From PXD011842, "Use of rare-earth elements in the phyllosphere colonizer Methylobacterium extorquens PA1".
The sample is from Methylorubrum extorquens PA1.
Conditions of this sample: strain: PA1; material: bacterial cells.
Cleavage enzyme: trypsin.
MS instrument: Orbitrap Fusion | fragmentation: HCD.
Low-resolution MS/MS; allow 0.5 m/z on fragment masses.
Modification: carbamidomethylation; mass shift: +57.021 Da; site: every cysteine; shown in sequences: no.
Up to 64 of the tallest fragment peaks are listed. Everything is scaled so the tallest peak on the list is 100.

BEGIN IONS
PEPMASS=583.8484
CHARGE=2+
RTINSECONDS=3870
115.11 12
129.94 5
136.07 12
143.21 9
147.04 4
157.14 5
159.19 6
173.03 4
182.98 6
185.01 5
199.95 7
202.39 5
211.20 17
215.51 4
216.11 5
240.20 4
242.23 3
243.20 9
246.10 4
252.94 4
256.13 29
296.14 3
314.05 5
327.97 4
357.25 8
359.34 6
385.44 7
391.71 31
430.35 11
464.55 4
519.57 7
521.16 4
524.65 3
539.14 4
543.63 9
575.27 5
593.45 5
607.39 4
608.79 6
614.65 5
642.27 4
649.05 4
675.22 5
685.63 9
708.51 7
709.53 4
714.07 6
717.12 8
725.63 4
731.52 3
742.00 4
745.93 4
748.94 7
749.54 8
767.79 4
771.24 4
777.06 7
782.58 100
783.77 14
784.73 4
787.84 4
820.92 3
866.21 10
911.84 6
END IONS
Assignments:
  359.34 y3
  430.35 y4
  543.63 y5
  614.65 y6
  685.63 y7
  782.58 y8
  391.71 y8 2+
  143.21 b2
  256.13 b3
  385.44 b4
  115.11 a2
  783.77 y8 iso1
Assignment: AALEPAALALAR, almost certain, 99%
PTMs: none; Elemental formula: C52H91N15O15; Intensity explained: 47%; Backbone bonds with an ion: 8 of 11; Protein match: ABC transporter related (Mchl_1559, B7KSS2); Residues: 13-24; Taxon: Methylorubrum extorquens; Measured neutral mass: 1165.682 Da; Order not fixed by the main ion series: L10-R12